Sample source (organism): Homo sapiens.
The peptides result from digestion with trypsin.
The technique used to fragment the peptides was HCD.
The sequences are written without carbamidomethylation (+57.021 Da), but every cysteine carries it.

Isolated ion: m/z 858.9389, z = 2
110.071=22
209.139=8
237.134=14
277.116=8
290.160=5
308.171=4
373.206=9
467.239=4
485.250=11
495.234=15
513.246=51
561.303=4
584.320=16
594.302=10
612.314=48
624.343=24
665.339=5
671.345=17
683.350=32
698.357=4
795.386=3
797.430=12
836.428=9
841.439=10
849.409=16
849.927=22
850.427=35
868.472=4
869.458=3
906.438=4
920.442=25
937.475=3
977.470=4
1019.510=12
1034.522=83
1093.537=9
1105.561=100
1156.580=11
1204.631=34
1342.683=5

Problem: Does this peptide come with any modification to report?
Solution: No, nothing to report.

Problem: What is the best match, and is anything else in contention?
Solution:
- EFVHVAPTPDTYRGK	0.99

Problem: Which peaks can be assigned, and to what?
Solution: 110.071 is imm H; 209.139 is VH-CO internal; 237.134 is VH internal; 277.116 is b2+; 308.171 is HVA internal; 485.250 is a4+; 495.234 is b4-H2O+; 513.246 is b4+; 584.320 is a5+; 594.302 is b5-H2O+; 612.314 is b5+; 624.343 is y5+; 665.339 is b6-H2O+; 671.345 is y12++; 683.350 is b6+; 836.428 is y7+; 849.927 is precursor-H2O++; 850.427 is precursor-NH3++; 920.442 is y8-NH3+; 937.475 is y8+; 1034.522 is y9+; 1093.537 is b10+; 1105.561 is y10+; 1204.631 is y11+

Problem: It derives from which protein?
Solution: Ethanolamine-phosphate phospho-lyase (ETNPPL, Q8TBG4), residues 163 to 177.

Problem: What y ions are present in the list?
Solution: y5, y7, y8, y9, y10, y11 and y12.

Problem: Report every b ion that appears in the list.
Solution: b2, b4, b5, b6 and b10.

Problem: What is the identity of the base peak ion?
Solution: m/z 1105.561 is assigned as y10+, that is, the last 10 residues (APTPDTYRGK), charge 1+.